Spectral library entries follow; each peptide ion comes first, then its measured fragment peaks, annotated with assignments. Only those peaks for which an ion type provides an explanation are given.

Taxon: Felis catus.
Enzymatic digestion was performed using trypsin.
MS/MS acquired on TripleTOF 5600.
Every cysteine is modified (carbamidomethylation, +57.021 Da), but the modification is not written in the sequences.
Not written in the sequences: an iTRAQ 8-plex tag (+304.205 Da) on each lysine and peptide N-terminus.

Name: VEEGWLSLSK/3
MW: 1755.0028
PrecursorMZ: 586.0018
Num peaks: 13
159.091 95 immonium W
404.281 68 b1
451.316 100 y1
505.330 14 a2
533.321 36 b2
538.350 63 y2
651.441 13 y3
662.366 35 b3
719.395 84 b4
851.549 11 y5
877.470 22 a5
905.470 16 b5
1018.559 12 b6
Match probability: 0.90

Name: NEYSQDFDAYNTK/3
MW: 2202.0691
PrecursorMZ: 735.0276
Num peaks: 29
136.077 100 immonium Y
216.099 17 internal SQ
235.108 26 internal AY
244.094 11 internal QD
263.104 27 internal DF
278.113 9 internal YN
305.214 23 cleaved tag
378.131 12 internal DFD
419.256 44 b1
451.317 55 y1
520.295 20 a2
534.345 10 y2-H2O
548.300 50 b2
552.375 16 y2
648.393 12 y3-H2O
649.386 29 y3-NH3
666.409 27 y3
683.372 21 a3
711.370 35 b3
770.395 8 a4
780.380 17 b4-H2O
798.385 19 b4
811.461 10 y4-H2O
829.472 11 y4
926.443 16 b5
1024.444 9 b6-NH3
1041.465 41 b6
1303.586 14 b8
1374.618 16 b9
Match probability: 0.99

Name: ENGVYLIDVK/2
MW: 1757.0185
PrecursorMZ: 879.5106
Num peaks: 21
136.076 4 immonium Y
434.253 21 b1
451.317 21 y1
548.294 9 b2
550.388 24 y2
605.316 12 b3
665.417 6 y3
704.386 16 b4
778.494 6 y4
849.436 4 b5-H2O
867.458 24 b5
871.001 3 prec-NH3++
891.593 4 y5
980.541 10 b6
1054.662 3 y6
1093.619 10 b7
1191.612 3 b8-NH3
1208.658 16 b8
1307.741 6 b9
1324.799 5 y9
1758.033 100 prec
Match probability: 0.99